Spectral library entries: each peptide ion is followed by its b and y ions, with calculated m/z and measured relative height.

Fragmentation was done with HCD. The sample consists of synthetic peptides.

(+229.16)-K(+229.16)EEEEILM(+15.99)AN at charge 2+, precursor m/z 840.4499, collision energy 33
[133.061]=1000 y1
[204.098]=900 y2
[351.133]=1400 y3
[464.217]=300 y4
[552.303]=9999 b5²⁺
[587.428]=400 b1
[608.845]=8598 b6²⁺
[665.387]=7797 b7²⁺
[716.471]=300 b2
[738.905]=2700 b8²⁺
[774.423]=600 b9²⁺
[845.513]=300 b3
[974.556]=400 b4
[1103.599]=1700 b5
[1216.682]=1100 b6
[1329.767]=600 b7

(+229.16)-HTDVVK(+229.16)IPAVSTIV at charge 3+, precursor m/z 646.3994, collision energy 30
[118.086]=200 y1
[231.170]=1000 y2
[292.156]=200 b3²⁺
[341.690]=500 b4²⁺
[367.229]=200 b1
[391.224]=300 b5²⁺
[468.277]=100 b2
[569.853]=2400 b6²⁺
[583.304]=500 b3
[626.395]=9999 b7²⁺
[674.921]=100 b8²⁺
[682.372]=300 b4
[686.408]=300 y7
[710.440]=2500 b9²⁺
[759.974]=2400 b10²⁺
[781.441]=100 b5
[803.490]=1400 b11²⁺
[854.014]=2800 b12²⁺
[910.556]=200 b13²⁺

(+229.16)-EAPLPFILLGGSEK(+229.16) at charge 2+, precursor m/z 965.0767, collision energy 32
[359.213]=5400 b1
[376.276]=2900 y1
[430.250]=9999 b2
[505.318]=900 y2
[527.303]=1600 b3
[592.350]=900 y3
[640.387]=9198 b4
[645.387]=1000 y10²⁺
[649.372]=1800 y4
[706.393]=6000 y5
[737.440]=200 b5
[750.455]=400 y12²⁺
[785.974]=800 y13²⁺
[819.477]=3701 y6
[884.508]=1899 b6
[932.561]=3899 y7
[997.592]=2400 b7
[1045.646]=1500 y8
[1110.676]=1899 b8
[1192.714]=600 y9
[1223.760]=1500 b9
[1280.782]=400 b10
[1289.767]=7001 y10
[1337.803]=300 b11
[1402.851]=400 y11
[1424.835]=100 b12
[1499.903]=4399 y12
[1553.878]=600 b13
[1570.941]=1300 y13

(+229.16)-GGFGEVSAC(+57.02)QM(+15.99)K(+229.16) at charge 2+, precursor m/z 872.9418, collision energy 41
[287.192]=1999 b1
[344.213]=2600 b2
[376.276]=3798 y1
[491.282]=2400 b3
[523.311]=100 y2
[548.303]=2600 b4
[677.346]=9999 b5
[776.414]=4199 b6
[811.400]=100 y4
[863.446]=3999 b7
[934.483]=2099 b8
[1094.514]=1500 b9
[1222.572]=900 b10

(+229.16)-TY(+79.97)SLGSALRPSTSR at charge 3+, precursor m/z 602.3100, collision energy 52
[175.119]=9501 y1
[262.151]=1700 y2
[274.145]=400 y5²⁺
[331.218]=5698 b1
[363.199]=1000 y3
[450.231]=2600 y4
[516.283]=600 y10²⁺
[547.283]=9999 y5
[572.825]=500 y11²⁺
[574.248]=3100 b2
[616.341]=600 y12²⁺
[661.280]=6000 b3
[774.364]=1500 b4
[831.385]=1400 b5
[918.417]=500 b6

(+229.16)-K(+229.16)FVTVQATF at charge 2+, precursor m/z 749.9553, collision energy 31
[166.086]=600 y1
[267.134]=1100 y2
[338.171]=100 y3
[466.230]=200 y4
[467.810]=2400 b4²⁺
[517.344]=3200 b5²⁺
[581.373]=9999 b6²⁺
[587.428]=600 b1
[616.892]=7099 b7²⁺
[667.416]=4099 b8²⁺
[734.497]=500 b2
[833.565]=1000 b3
[934.613]=1400 b4
[1033.681]=1700 b5
[1161.740]=1400 b6
[1232.777]=700 b7

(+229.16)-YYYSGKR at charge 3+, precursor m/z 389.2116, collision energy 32
[175.119]=2900 y1
[180.621]=500 y3²⁺
[224.137]=1500 y4²⁺
[303.214]=500 y2
[305.669]=400 y5²⁺
[360.235]=3899 y3
[393.234]=7201 b1
[447.267]=9999 y4
[556.297]=9999 b2
[610.331]=1500 y5
[719.360]=1300 b3
[773.394]=200 y6

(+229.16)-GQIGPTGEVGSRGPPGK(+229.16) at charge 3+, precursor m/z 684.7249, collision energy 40
[265.679]=1000 y3²⁺
[287.192]=3300 b1
[314.205]=1600 y4²⁺
[342.716]=200 y5²⁺
[376.276]=2400 y1
[415.250]=9999 b2
[433.297]=1500 y2
[492.793]=500 y8²⁺
[528.334]=4399 b3
[530.350]=5600 y3
[542.327]=4099 y9²⁺
[585.356]=4699 b4
[627.403]=4899 y4
[635.359]=700 y11²⁺
[682.409]=300 b5
[684.424]=6201 y5
[684.875]=2400 b12²⁺
[685.883]=1700 y12²⁺
[713.386]=600 b13²⁺
[734.409]=1899 y13²⁺
[761.912]=200 b14²⁺
[762.920]=5297 y14²⁺
[783.456]=1000 b6
[810.439]=400 b15²⁺
[819.462]=2099 y15²⁺
[840.478]=1600 b7
[883.492]=500 y16²⁺
[969.520]=4399 b8
[984.579]=800 y8
[1068.589]=1100 b9
[1083.647]=600 y9
[1125.610]=500 b10
[1212.642]=1000 b11
[1269.711]=700 y11
[1467.812]=800 y13
[1524.833]=1300 y14

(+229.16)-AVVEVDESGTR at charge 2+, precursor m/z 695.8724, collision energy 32
[175.119]=2600 y1
[276.167]=300 y2
[301.207]=5400 b1
[333.188]=400 y3
[400.276]=5000 b2
[420.220]=5000 y4
[499.344]=2900 b3
[549.263]=9999 y5
[628.387]=4199 b4
[664.290]=800 y6
[727.455]=1999 b5
[763.358]=2099 y7
[842.482]=7797 b6
[892.401]=1899 y8
[971.525]=2700 b7
[991.469]=3200 y9
[1058.557]=800 b8
[1090.537]=2600 y10
[1115.578]=600 b9
[1216.626]=700 b10

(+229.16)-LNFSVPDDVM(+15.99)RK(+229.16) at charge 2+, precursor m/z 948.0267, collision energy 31
[343.254]=4284 b1
[376.276]=2856 y1
[457.297]=2856 b2
[604.366]=2856 b3
[691.398]=5712 b4
[790.466]=9999 b5
[893.508]=4284 y5
[1002.546]=7143 b7
[1105.587]=5712 y7
[1117.573]=7143 b8

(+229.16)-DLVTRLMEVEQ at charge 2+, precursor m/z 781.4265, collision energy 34
[147.076]=2500 y1
[276.119]=800 y2
[345.197]=4299 b1
[375.187]=200 y3
[407.753]=1500 b5²⁺
[458.281]=1700 b2
[464.295]=400 b6²⁺
[529.815]=1000 b7²⁺
[557.350]=2099 b3
[594.336]=7597 b8²⁺
[643.871]=3300 b9²⁺
[658.397]=500 b4
[708.392]=9999 b10²⁺
[904.456]=400 y7
[1005.503]=1000 y8
[1058.623]=500 b7
[1104.572]=1100 y9
[1187.666]=1500 b8
[1217.656]=2500 y10
[1286.734]=700 b9
[1415.777]=600 b10

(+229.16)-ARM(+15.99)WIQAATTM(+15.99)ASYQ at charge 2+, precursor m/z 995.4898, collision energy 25
[147.076]=3796 y1
[301.207]=886 b1
[310.140]=4304 y2
[397.172]=886 y3
[468.209]=1393 y4
[587.324]=1266 b8²⁺
[615.244]=633 y5
[637.847]=1139 b9²⁺
[688.371]=1645 b10²⁺
[716.292]=1266 y6
[761.889]=4431 b11²⁺
[790.423]=506 b4
[797.408]=5444 b12²⁺
[817.340]=1012 y7
[840.924]=9999 b13²⁺
[888.377]=886 y8
[903.507]=2405 b5
[959.414]=759 y9
[1031.566]=1266 b6
[1087.472]=759 y10
[1102.603]=1393 b7
[1173.640]=2405 b8
[1274.688]=1139 b9
[1375.735]=886 b10

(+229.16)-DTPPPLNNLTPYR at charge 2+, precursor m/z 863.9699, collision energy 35
[175.119]=2099 y1
[345.197]=9999 b1
[435.235]=1899 y3
[446.245]=6601 b2
[536.283]=900 y4
[543.298]=600 b3
[544.298]=500 y9²⁺
[592.825]=2800 y10²⁺
[640.350]=400 b4
[641.351]=1700 y11²⁺
[649.367]=800 y5
[763.410]=500 y6
[850.487]=600 b6
[877.453]=500 y7
[964.530]=400 b7
[990.537]=300 y8
[1078.573]=500 b8
[1087.589]=1600 y9
[1184.642]=2600 y10
[1191.657]=300 b9
[1281.695]=5400 y11
[1292.705]=500 b10
[1382.743]=2300 y12
[1552.821]=300 b12